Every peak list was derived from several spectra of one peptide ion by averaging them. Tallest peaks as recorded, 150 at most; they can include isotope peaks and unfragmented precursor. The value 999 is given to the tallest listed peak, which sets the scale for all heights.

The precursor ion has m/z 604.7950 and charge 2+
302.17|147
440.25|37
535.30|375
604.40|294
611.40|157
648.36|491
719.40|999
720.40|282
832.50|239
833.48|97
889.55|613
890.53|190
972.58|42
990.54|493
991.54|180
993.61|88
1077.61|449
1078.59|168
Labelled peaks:
* 535.30 = y5
* 648.36 = y6 +L
* 719.40 = y7 +A
* 832.50 = y8 +L
* 889.55 = y9 +G
* 990.54 = y10 +T
* 1077.61 = y11 +S
* 972.58 = y10-H2O
* 302.17 = b3-H2O
* 720.40 = y7 isotope
* 833.48 = y8 isotope
* 890.53 = y9 isotope
* 991.54 = y10 isotope
* 1078.59 = y11 isotope
Peptide call: MSTGLALDSEGK
How sure: very high
PTMs: none; Elemental formula: C49H85N13O20S; Calculated mass: 1207.5755 Da; Matched intensity: 89%; Bond coverage: 7 of 11; Protein: Uncharacterized protein YncE (yncE, P76116); Residues: 186-197

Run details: The sample was taken from Escherichia coli. Fragmented by HCD. Low-resolution MS/MS; allow 0.5 m/z on fragment masses.